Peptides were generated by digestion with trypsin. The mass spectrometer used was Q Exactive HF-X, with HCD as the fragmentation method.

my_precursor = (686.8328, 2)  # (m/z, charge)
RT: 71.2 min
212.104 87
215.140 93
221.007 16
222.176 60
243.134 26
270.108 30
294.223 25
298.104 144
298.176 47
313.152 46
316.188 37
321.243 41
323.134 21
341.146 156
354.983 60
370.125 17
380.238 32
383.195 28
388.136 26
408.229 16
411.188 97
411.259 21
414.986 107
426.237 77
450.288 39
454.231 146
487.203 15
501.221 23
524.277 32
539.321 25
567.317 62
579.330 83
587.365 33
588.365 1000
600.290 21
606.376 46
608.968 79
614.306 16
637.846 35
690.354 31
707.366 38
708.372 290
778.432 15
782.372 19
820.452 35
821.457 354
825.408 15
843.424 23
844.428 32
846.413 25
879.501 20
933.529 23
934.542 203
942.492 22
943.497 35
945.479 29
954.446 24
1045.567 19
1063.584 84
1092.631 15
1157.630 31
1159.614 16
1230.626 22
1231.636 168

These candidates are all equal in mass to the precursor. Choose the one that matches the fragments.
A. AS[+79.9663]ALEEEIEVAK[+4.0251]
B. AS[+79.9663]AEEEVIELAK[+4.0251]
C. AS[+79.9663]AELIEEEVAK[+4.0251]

It is C, AS[+79.9663]AELIEEEVAK[+4.0251].

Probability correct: 99%
Fragment annotation: 821.457 is y7+, 708.372 is y6+, 934.542 is y8+, 341.146 is b4-H3PO4+, 454.231 is b5-H3PO4+, 212.104 is b3-H3PO4+, 1063.584 is y9+, 579.330 is y5+, 567.317 is b6-H3PO4+, 222.176 is y2+, 321.243 is y3+, 450.288 is y4+, 637.846 is parent-H3PO4++, 388.136 is internal-EEE, 954.446 is b9-H3PO4+, 501.221 is internal-IEEE, 1045.567 is y9-H2O+, 370.125 is internal-EEE-H2O, 487.203 is internal-EEEV, 825.408 is b8-H3PO4+